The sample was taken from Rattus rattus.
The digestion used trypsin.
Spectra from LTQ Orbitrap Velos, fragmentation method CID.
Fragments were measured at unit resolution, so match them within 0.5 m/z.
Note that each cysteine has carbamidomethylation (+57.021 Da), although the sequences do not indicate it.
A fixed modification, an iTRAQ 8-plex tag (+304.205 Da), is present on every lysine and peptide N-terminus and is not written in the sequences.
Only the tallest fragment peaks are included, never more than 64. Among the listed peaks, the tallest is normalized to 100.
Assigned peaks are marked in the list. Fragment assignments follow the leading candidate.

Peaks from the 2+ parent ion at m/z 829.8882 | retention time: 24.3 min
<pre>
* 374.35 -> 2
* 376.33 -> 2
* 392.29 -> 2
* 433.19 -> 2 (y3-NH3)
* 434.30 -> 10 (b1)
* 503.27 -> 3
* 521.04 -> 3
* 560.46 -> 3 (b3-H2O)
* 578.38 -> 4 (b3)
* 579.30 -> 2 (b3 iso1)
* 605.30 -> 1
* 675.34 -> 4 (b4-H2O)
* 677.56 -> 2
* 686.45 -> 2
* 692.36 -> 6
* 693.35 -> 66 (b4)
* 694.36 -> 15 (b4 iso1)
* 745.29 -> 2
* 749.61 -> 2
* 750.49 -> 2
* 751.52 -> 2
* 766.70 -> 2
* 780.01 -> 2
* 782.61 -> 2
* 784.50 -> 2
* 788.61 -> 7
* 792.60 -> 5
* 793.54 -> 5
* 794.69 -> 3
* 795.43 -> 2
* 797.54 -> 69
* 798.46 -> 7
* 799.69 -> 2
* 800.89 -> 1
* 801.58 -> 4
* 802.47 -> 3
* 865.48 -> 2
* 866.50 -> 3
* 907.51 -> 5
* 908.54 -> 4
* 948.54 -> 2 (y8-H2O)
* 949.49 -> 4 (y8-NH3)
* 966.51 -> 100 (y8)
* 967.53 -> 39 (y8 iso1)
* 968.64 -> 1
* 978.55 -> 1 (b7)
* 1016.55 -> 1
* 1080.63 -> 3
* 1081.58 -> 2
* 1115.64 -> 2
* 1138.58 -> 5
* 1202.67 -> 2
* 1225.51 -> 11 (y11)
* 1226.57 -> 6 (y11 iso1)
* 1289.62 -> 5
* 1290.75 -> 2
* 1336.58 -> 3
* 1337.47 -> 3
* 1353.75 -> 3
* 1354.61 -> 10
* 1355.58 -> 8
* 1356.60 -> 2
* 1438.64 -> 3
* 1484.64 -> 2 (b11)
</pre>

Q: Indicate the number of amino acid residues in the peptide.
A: 12 residues.

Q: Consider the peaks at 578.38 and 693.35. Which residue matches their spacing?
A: The distance between the peaks is 114.97, which fits the residue mass of aspartate (D), 115.03.

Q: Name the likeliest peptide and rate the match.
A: ESGDPSTCAFQR, secure

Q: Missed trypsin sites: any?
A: It has none.

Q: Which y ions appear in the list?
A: y8 and y11.

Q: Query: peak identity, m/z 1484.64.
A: m/z 1484.64 is b11: the first 11 residues (ESGDPSTCAFQ), charge 1+.

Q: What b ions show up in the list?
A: b1, b3, b4, b7 and b11.